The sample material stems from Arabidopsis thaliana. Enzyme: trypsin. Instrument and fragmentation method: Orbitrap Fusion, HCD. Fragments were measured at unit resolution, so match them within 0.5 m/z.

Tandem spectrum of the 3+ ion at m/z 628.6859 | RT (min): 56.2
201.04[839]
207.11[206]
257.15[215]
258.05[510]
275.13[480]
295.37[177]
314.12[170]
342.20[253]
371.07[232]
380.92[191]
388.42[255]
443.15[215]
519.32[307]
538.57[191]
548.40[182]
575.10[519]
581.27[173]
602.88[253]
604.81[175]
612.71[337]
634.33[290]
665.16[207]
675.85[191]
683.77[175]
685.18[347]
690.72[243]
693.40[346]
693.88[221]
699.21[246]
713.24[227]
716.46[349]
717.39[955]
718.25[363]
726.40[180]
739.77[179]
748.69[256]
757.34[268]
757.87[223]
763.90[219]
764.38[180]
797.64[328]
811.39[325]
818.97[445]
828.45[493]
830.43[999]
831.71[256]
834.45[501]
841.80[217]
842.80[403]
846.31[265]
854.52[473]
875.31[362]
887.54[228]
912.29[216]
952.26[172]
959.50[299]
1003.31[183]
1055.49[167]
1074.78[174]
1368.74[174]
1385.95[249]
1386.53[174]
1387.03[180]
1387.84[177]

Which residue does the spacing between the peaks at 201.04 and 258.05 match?
The residue mass of glycine (G) is 57.02, which matches the gap of 57.01.

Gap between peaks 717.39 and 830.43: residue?
The two peaks differ by 113.04; this matches leucine or isoleucine (L/I), residue mass 113.08.

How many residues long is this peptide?
Peptide length = 17 residues.

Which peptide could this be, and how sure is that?
  SLGLKPSQDQLDTLIQK, probability 99%

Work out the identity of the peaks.
b2 201.04; y2-H2O 257.15; b3 258.05; y2 275.13; b7++ 342.20; y12++ 693.40; y6 717.39; y6 isotope 718.25; y13++ 757.34; b8 811.39; y7 830.43; y15++ 842.80; y9-H2O 1055.49